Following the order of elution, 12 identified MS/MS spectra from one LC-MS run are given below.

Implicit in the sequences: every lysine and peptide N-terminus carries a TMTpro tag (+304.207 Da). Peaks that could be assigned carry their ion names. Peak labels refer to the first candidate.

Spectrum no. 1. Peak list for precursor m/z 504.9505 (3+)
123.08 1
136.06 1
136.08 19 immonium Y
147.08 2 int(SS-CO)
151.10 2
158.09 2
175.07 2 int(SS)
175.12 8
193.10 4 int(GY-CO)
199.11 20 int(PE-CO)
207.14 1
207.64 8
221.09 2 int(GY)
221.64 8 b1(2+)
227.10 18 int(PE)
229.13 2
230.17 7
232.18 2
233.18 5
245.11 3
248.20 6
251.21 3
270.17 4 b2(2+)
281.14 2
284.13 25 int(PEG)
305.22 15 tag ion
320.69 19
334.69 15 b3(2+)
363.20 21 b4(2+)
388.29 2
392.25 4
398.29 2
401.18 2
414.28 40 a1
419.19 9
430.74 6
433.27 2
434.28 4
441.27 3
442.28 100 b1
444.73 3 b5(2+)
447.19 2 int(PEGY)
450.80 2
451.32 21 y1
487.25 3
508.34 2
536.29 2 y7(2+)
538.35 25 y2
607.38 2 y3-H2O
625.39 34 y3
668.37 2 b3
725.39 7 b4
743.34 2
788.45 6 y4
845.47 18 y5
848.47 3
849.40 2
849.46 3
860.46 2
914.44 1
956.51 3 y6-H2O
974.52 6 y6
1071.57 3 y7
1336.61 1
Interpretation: HPEGYSSK
Estimated confidence: 99%

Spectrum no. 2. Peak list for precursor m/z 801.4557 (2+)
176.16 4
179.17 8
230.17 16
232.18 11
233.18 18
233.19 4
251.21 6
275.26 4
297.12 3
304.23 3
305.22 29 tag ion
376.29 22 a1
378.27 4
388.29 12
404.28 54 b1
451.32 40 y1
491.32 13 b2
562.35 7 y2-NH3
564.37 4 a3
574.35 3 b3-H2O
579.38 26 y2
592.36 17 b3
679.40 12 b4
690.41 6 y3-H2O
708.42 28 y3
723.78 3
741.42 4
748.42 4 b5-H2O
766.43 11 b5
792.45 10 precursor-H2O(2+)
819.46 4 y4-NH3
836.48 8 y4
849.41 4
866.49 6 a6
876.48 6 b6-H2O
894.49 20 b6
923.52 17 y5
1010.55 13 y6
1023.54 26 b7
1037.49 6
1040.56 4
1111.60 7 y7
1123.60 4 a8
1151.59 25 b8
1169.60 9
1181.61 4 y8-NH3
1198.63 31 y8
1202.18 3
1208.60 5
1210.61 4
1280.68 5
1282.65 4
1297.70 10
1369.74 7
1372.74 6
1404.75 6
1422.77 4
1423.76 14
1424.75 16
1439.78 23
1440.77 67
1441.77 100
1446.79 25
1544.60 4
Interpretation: VSTSSQEQK
Estimated confidence: 99%

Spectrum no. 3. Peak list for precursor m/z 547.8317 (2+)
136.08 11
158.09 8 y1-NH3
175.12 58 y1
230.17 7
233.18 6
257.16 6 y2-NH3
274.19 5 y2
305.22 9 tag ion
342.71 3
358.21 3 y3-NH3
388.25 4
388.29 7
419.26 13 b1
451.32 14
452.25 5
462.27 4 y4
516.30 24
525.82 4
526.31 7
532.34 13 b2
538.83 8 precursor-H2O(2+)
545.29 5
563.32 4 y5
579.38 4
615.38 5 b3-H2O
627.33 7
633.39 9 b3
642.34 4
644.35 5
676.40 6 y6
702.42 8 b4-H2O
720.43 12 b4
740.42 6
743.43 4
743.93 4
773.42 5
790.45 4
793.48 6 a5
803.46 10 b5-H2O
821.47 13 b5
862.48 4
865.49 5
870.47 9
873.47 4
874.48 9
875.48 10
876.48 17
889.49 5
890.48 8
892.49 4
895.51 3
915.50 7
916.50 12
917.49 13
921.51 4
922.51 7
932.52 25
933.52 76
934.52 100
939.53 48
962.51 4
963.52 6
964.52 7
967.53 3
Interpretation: NLTSTVR
Estimated confidence: 99%

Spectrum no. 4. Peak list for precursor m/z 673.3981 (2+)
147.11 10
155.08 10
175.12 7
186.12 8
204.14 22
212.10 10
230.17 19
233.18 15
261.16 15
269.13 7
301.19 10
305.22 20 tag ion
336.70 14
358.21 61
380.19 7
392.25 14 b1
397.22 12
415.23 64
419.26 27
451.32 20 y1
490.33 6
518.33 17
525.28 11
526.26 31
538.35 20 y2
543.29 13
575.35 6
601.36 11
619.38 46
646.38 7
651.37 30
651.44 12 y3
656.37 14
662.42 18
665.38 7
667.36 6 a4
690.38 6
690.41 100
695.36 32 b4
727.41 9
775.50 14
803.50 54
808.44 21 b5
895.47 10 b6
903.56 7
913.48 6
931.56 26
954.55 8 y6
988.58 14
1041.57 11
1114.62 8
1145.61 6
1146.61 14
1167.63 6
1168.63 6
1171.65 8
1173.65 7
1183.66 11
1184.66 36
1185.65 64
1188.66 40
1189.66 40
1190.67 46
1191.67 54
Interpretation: SSSELSK
Estimated confidence: 85%

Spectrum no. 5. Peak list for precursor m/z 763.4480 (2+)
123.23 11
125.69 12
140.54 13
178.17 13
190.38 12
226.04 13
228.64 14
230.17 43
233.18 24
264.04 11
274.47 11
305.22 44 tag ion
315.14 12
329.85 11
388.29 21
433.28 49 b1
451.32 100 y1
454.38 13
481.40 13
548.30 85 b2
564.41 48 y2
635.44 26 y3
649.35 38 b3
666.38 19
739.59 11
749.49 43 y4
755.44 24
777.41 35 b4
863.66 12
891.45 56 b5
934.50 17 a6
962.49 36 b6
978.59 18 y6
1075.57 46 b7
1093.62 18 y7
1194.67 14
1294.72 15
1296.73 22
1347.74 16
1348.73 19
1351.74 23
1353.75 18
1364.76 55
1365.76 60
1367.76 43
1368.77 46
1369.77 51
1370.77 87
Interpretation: QDTQNALK
Estimated confidence: 99%

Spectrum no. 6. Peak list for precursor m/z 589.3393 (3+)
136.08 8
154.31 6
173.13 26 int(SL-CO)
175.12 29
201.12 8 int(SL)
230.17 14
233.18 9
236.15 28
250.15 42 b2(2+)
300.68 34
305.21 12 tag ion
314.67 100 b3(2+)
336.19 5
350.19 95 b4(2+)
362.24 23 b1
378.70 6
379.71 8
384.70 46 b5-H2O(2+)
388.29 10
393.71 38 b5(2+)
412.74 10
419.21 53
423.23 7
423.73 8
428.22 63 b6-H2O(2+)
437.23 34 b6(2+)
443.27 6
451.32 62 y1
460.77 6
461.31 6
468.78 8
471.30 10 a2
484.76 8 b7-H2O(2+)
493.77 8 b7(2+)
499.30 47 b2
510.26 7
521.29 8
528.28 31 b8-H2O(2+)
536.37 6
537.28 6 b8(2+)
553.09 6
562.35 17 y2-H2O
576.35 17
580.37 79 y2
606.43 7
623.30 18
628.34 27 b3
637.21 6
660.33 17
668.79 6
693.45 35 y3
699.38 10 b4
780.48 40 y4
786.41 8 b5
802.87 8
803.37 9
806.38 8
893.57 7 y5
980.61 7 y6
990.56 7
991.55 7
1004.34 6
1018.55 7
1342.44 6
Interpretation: GHEASSLSLEK
Estimated confidence: 99%

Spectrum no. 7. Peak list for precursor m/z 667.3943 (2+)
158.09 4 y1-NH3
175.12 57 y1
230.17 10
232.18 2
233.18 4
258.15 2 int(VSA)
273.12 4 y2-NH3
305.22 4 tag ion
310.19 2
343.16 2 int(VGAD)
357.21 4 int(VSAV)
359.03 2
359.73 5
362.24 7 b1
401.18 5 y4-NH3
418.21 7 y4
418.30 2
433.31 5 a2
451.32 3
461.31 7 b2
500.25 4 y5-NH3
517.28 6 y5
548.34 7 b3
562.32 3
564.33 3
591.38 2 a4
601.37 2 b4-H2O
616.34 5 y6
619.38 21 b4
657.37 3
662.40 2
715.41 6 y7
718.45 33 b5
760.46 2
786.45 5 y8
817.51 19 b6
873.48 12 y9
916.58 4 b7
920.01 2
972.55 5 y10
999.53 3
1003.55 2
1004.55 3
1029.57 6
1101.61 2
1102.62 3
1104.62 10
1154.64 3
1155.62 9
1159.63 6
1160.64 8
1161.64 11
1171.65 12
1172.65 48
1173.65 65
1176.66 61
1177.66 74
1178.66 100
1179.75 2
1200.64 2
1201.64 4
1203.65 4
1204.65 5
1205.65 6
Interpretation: GVSAVVVGADR
Estimated confidence: 99%

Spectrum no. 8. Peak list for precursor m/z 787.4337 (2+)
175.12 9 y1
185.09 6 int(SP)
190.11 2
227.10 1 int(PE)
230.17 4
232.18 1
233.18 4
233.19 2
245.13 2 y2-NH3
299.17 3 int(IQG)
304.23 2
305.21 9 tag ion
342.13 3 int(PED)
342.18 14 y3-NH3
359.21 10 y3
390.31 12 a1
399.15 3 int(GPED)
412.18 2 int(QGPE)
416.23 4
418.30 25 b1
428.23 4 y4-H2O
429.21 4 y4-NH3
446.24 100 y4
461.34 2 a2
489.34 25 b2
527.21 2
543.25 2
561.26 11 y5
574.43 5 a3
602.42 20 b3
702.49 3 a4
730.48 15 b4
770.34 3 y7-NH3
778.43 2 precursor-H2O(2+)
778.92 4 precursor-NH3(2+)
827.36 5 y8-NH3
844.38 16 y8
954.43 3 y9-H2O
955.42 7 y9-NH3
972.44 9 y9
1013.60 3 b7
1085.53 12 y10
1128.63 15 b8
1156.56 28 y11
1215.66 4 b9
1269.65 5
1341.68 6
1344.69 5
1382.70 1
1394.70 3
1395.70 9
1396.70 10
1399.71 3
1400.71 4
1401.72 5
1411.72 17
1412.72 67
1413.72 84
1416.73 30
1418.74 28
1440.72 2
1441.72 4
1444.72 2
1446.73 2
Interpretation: LAIQGPEDSPSR
Estimated confidence: 99%

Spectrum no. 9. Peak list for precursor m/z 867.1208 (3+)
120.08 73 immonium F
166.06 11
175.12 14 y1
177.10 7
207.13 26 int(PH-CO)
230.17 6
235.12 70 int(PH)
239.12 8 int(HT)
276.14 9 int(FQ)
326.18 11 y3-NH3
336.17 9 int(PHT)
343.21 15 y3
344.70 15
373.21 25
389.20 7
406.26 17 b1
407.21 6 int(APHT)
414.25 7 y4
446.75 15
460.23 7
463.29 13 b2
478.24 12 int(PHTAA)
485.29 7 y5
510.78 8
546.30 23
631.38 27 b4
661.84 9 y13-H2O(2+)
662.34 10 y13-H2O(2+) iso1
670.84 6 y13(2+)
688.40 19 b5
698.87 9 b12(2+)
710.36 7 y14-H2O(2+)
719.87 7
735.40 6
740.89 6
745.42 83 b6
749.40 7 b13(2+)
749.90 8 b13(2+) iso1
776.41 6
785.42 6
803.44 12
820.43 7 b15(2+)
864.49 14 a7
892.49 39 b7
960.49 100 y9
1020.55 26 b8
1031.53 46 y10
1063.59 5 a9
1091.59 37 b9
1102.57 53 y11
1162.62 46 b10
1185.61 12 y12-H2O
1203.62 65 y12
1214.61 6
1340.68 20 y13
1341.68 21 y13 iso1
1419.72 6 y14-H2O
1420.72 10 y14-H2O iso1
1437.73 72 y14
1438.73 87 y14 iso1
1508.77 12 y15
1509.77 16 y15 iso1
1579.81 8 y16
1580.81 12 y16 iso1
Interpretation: TGPAGGFQAAPHTAAPYSQAAPAR
Estimated confidence: 99%

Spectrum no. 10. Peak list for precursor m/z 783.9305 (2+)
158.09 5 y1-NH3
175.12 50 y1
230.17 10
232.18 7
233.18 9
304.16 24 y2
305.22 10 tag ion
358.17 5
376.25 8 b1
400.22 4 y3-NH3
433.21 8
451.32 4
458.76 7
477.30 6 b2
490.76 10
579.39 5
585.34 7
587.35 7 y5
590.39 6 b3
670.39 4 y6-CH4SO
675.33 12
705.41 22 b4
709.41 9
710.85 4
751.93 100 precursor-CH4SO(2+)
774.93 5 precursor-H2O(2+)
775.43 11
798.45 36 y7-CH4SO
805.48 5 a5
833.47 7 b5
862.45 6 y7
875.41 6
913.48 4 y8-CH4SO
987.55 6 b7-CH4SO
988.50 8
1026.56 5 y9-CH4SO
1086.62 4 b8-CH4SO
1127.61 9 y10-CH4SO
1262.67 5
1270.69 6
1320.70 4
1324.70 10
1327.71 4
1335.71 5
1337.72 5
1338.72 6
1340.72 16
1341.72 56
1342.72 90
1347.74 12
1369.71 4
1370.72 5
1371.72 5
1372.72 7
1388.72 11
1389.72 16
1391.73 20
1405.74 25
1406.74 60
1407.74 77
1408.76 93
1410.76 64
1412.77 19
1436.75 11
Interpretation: ATLDQM(+15.99)AVLER
Estimated confidence: 90%

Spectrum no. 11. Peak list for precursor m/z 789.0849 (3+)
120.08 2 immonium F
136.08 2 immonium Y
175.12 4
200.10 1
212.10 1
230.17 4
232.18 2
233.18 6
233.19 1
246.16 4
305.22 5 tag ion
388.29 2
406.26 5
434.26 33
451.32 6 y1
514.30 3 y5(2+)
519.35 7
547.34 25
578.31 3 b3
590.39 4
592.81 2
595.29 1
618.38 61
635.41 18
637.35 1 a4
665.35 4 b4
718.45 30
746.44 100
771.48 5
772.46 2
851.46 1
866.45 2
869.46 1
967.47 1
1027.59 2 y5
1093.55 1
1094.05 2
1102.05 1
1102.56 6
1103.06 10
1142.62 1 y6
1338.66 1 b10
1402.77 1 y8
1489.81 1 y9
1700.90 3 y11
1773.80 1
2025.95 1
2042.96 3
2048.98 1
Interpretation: GSESPNSFLDQEYRK
Estimated confidence: 90%

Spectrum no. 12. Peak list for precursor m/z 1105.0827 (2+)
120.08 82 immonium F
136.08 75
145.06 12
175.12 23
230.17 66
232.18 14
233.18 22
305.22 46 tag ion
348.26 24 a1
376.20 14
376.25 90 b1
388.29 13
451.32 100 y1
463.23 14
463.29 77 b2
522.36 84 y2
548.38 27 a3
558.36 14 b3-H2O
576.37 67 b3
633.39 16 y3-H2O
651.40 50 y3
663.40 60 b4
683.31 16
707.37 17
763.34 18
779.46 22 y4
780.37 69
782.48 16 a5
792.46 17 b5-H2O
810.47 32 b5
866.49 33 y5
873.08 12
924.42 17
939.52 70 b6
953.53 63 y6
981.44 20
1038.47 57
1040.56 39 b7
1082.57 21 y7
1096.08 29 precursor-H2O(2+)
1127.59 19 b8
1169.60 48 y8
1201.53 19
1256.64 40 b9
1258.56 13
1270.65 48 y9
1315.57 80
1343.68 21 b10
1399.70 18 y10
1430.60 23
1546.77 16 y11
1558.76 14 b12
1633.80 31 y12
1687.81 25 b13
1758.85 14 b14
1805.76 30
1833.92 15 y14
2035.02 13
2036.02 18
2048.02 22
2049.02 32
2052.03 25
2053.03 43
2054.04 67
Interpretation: ASLSFETSESSQEAK
Estimated confidence: 99%

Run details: Sample organism: Mus musculus. The study examines how protein solubility changes in the mouse hippocampus during aging, profiling soluble and insoluble protein fractions. Samples from different ages and fractions were labelled with 18-plex TMT, pooled, and fractionated by basic pH reverse phase chromatography, so each run holds all conditions. Experimental condition: run type: fraction series; material: hippocampus; fraction: 40. The proteins underwent trypsin digestion. These are HCD spectra acquired on Orbitrap Exploris 480.